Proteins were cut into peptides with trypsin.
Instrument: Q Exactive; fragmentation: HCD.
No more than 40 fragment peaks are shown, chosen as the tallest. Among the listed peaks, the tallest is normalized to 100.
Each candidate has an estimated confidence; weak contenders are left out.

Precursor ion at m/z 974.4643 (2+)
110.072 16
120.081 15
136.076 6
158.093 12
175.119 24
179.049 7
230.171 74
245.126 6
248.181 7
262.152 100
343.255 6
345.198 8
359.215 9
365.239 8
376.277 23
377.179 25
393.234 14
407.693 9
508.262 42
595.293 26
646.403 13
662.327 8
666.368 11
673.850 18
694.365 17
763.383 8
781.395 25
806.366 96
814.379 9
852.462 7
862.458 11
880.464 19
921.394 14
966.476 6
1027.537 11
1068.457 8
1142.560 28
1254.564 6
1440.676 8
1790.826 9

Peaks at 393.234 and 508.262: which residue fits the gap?
Measured gap 115.028 versus residue mass 115.027: a match to aspartate (D).

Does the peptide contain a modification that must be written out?
Yes. Mods: a TMT 6/10/11-plex tag on the N-terminus and deamidation on N8.

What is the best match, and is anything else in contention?
(tmt)-YDSVSVFN(deam)GAVSDDSR
Certainty: firm

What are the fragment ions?
262.152 = y2, 806.366 = y8, 230.171 = intact tag, 508.262 = b2, 1142.560 = b8, 595.293 = b3, 781.395 = b5, 377.179 = y3, 175.119 = y1, 880.464 = b6, 694.365 = b4, 120.081 = imm(F), 393.234 = b1, 921.394 = y9, 158.093 = y1-NH3, 862.458 = b6-H2O, 666.368 = a4, 1027.537 = b7, 763.383 = b5-H2O, 1068.457 = y10, 365.239 = a1, 1440.676 = y14, 136.076 = imm(Y), 245.126 = y2-NH3, 1254.564 = y12

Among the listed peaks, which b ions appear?
b1, b2, b3, b4, b5, b6, b7 and b8.

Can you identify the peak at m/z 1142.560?
m/z 1142.560 is b8: the first 8 residues (YDSVSVFN), charge 1+.

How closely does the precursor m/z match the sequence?
Calc. m/z 974.4603, error +4.1 ppm.